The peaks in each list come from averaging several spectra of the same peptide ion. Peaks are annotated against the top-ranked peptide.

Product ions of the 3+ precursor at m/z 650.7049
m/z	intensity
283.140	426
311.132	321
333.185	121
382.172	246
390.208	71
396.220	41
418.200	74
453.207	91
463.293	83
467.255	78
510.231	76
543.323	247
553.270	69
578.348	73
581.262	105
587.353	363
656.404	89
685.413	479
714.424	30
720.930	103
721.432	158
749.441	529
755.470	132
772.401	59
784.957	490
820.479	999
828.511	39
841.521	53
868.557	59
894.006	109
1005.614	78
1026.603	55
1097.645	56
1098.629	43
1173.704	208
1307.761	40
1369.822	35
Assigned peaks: {"283.14": "a2", "311.13": "b2", "333.19": "y2", "382.17": "b3", "453.21": "b4", "463.29": "internal HLVL", "510.23": "b5", "543.32": "y4", "553.27": "a6", "581.26": "b6", "587.35": "y10^2", "656.40": "y5", "685.41": "y12^2", "720.93": "y13^2", "721.43": "y13^2 isotope", "749.44": "y14^2", "755.47": "y6", "784.96": "y15^2", "820.48": "y16^2", "868.56": "y7", "894.01": "y17^2", "1005.61": "y8", "1173.70": "y10", "1369.82": "y12"}
Leading candidate: YFAAGAPVPAHLVLPIWK
Match confidence: firm, 99%
Mods: none
Chemical formula: C98H144N22O20
Calculated mass: 1949.0927 Da
Share of listed intensity explained: 89%
Backbone bonds with an ion: 13 of 17
Residues whose order the peaks leave open: P7-V8, P9-A10, P15-I16, W17-K18

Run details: Sampled organism(s): Zea mays. The data were collected using CID fragmentation.